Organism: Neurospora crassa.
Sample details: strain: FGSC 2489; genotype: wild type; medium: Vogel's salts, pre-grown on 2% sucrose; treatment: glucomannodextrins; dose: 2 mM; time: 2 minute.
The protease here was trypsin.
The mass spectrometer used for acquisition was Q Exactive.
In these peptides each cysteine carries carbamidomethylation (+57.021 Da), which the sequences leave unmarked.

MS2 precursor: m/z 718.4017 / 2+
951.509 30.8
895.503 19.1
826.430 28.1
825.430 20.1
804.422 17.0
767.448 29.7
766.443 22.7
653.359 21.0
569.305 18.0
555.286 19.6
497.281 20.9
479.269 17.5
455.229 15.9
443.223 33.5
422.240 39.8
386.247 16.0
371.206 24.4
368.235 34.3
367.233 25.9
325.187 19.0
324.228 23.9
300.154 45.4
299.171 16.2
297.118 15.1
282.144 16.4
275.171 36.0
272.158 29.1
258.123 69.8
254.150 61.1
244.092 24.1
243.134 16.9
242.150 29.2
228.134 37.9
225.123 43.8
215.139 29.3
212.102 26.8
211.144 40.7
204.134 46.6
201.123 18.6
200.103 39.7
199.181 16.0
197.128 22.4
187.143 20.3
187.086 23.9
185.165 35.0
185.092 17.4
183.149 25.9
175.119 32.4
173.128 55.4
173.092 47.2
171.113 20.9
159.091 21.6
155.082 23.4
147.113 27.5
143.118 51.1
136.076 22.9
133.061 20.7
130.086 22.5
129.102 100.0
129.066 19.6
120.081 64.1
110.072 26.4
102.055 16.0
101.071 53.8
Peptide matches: {"AWIAVAGVIHDVGK": 0.85, "none of these": 0.15}
Modified residues: none; Monoisotopic mass: 1434.7983 Da; Mass error: -6.6 ppm; Bond coverage: 7 of 13; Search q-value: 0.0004; Organism: Neurospora crassa; Precursor neutral mass: 1434.789 Da
Annotated peaks: imm H = 110.072, y1-H2O = 129.102, y1-NH3 = 130.086, y1 = 147.113, imm W = 159.091, y2 = 204.134, b2 = 258.123, b3 = 371.206, y5 = 555.286, y7 = 767.448, y9 = 895.503